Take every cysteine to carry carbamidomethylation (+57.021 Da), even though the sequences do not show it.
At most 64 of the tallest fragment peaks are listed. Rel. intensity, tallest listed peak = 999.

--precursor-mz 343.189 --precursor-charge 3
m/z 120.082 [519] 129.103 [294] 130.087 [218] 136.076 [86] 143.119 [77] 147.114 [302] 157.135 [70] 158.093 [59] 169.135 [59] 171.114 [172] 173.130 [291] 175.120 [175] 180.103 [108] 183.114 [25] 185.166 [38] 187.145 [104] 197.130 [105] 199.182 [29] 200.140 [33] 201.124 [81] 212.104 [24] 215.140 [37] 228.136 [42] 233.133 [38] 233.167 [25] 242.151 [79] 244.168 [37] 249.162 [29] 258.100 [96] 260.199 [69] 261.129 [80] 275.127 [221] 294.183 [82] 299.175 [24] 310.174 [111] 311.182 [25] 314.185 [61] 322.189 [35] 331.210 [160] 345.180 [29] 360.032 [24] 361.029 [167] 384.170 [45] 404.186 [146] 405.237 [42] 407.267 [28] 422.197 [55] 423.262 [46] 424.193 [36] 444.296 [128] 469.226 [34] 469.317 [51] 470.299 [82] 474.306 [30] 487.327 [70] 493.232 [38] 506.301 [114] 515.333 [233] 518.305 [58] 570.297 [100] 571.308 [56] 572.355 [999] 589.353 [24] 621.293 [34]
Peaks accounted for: 120.082: immonium F | 129.103: y1-H2O | 130.087: y1-NH3 | 147.114: y1 | 275.127: b2 | 294.183: y2 | 404.186: b3-H2O | 407.267: y3 | 422.197: b3 | 493.232: b4 | 518.305: y4-NH3 | 621.293: b5
Hits: {"HHFAQLFK": "very strong"}
PTMs: none
Molecular formula: C50H70N14O10
Calculated monoisotopic mass: 1026.5399 Da
Share of listed intensity explained: 29%
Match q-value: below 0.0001
Observed mass: 1026.545 Da
Residues whose order the peaks leave open: none

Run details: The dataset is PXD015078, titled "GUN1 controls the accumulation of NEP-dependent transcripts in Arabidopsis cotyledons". The sample was sourced from Arabidopsis thaliana. Sample details: strain: Col-0; genotype: wild type; material: seedlings (cotyledons); treatment: lincomycin; time: 6 days after sowing; extract: soluble protein fraction. Protease used: trypsin. The data come from Q Exactive.